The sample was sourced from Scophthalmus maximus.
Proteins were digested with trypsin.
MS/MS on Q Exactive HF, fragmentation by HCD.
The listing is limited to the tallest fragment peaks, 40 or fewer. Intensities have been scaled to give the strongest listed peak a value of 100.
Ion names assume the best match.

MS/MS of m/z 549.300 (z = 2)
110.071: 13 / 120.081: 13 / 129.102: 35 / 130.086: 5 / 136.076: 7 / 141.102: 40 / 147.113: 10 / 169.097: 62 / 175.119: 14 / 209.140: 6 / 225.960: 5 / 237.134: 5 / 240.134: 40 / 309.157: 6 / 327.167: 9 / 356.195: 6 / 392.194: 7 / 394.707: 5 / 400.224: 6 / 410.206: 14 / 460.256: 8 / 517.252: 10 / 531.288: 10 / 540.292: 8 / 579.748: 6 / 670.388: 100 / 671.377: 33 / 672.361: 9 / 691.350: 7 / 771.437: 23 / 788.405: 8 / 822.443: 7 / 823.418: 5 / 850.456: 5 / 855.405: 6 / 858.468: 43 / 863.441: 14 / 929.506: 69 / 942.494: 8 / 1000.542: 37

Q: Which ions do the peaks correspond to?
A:
mz,ion
141.102,a2
169.097,b2
175.119,y1
240.134,b3
309.157,b4-H2O
327.167,b4
356.195,y3-NH3
410.206,b5-H2O
460.256,y4
540.292,parent-H2O++
670.388,y6
771.437,y7
822.443,b9
858.468,y8
929.506,y9
1000.542,y10

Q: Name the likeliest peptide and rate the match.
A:
1. PAASTPLSPTR (99%)